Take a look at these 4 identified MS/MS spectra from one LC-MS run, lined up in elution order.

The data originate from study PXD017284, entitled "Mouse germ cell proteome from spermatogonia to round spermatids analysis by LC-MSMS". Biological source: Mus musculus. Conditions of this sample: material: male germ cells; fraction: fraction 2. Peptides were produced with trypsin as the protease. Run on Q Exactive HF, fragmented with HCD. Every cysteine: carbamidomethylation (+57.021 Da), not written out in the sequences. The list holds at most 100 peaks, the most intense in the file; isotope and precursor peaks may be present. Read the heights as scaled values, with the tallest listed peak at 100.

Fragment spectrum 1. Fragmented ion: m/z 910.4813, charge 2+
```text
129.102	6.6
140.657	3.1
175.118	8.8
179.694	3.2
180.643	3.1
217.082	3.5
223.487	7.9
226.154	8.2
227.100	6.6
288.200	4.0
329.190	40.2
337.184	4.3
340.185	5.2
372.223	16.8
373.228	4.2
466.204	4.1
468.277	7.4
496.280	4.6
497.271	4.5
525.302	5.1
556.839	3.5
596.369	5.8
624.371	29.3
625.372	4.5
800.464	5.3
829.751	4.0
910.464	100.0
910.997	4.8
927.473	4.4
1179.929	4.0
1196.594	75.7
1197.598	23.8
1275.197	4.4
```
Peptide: KPELGVPGAATAGGGLDGPR, 90%
Peak identities:
175.118: y1
226.154: b2
227.100: internal PE
329.190: y3
337.184: b3-H2O
340.185: internal PEL
468.277: b4
525.302: b5
596.369: a6
624.371: b6
625.372: b6 M+1
1196.594: y14
1197.598: y14 M+1

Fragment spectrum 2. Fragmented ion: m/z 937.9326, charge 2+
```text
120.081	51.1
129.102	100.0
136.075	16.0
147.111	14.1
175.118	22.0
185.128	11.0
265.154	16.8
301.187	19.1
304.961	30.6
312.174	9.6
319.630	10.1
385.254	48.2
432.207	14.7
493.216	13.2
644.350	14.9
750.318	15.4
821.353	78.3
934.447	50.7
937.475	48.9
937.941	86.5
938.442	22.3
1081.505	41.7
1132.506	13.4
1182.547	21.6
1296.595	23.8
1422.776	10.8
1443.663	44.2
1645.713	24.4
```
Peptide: KTSDFNTFLAQEGCTR, 99%
Peak identities:
120.081: imm F
175.118: y1
185.128: internal LA
432.207: b4
493.216: y4
750.318: y6
821.353: y7
1081.505: y9
1182.547: y10
1296.595: y11
1443.663: y12
1645.713: y14

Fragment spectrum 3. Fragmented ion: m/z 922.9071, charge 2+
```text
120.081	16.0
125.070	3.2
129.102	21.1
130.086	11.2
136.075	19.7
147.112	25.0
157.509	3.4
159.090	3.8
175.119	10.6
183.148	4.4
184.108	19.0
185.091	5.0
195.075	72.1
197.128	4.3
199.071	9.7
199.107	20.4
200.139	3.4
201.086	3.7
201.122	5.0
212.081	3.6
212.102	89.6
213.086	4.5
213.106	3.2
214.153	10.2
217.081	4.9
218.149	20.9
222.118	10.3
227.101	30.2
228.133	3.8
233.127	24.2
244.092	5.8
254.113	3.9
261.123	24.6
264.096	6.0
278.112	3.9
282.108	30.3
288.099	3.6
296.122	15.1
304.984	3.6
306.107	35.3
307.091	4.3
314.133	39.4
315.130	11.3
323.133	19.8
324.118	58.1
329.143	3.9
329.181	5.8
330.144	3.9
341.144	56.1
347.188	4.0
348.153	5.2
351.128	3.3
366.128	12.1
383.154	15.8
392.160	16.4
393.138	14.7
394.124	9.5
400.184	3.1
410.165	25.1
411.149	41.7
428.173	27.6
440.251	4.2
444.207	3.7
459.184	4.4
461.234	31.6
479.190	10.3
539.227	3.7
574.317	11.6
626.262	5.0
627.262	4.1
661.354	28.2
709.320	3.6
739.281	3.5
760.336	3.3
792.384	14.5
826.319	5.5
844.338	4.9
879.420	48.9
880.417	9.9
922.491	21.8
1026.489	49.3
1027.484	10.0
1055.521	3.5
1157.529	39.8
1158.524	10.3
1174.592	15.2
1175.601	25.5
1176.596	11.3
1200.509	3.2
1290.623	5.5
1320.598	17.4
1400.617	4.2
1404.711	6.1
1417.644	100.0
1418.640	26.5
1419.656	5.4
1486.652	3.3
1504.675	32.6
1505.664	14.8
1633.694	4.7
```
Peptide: NPESPYMFSMSINEAK, 99%
Peak identities:
120.081: imm F
129.102: y1-H2O
130.086: y1-NH3
136.075: imm Y
147.112: y1
184.108: a2
185.091: internal SP
195.075: b2-NH3
199.071: internal ES-H2O
199.107: internal PE-CO
200.139: y2-H2O
201.086: internal EA
201.122: y2-NH3
212.102: b2
213.106: b2 M+1
217.081: internal ES
218.149: y2
227.101: internal PE
228.133: internal IN
233.127: internal PY-CO
244.092: internal NE
261.123: internal PY
296.122: internal PES-H2O
314.133: internal PES
315.130: internal NEA
323.133: b3-H2O
324.118: b3-NH3
329.181: y3-H2O
330.144: internal SPY-H2O
341.144: b3
347.188: y3
348.153: internal SPY
392.160: internal PYM
400.184: a4
410.165: b4-H2O
411.149: b4-NH3
428.173: b4
444.207: y4-NH3
461.234: y4
539.227: internal PYMF
574.317: y5
626.262: internal PYMFS
627.262: internal PYMFS M+1
661.354: y6
709.320: y12^2
792.384: y7
879.420: y8
880.417: y8 M+1
1026.489: y9
1027.484: y9 M+1
1157.529: y10
1158.524: y10 M+1
1320.598: y11
1400.617: y12-NH3
1417.644: y12
1418.640: y12 M+1
1419.656: y12 M+2
1486.652: y13-H2O
1504.675: y13

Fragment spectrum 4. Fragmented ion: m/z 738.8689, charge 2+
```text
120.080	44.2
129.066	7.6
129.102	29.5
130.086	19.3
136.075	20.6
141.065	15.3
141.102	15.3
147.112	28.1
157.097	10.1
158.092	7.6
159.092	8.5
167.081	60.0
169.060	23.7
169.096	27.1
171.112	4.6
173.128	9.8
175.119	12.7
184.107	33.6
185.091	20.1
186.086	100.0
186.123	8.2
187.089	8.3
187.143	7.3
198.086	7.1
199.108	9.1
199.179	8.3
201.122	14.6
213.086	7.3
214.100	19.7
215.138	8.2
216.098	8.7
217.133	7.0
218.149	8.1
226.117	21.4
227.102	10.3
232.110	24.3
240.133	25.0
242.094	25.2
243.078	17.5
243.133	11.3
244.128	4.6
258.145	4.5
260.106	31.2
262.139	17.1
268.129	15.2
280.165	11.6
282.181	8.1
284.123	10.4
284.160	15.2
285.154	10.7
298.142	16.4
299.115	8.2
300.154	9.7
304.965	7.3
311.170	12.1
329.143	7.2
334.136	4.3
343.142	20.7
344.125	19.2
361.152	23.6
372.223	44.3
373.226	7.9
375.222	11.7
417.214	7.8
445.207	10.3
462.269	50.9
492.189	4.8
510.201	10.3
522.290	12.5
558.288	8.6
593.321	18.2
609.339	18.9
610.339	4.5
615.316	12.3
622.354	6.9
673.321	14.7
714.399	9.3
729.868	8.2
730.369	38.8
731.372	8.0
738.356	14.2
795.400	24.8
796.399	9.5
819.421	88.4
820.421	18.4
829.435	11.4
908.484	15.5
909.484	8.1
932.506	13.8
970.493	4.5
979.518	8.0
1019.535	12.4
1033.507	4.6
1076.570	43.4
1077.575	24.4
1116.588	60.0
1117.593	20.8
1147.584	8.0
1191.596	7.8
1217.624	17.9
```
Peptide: QMTPSLPEAFLDK, 99%
Peak identities:
120.080: imm F
129.102: y1-H2O
130.086: y1-NH3
147.112: y1
232.110: a2
242.094: b2-H2O
243.078: b2-NH3
244.128: y2-H2O
260.106: b2
262.139: y2
343.142: b3-H2O
344.125: b3-NH3
361.152: b3
375.222: y3
445.207: internal PEAF
522.290: y4
558.288: internal PEAFL
593.321: y5
673.321: internal PEAFLD
729.868: precursor-H2O^2
819.421: y7
820.421: y7 M+1
932.506: y8
1019.535: y9
1116.588: y10
1117.593: y10 M+1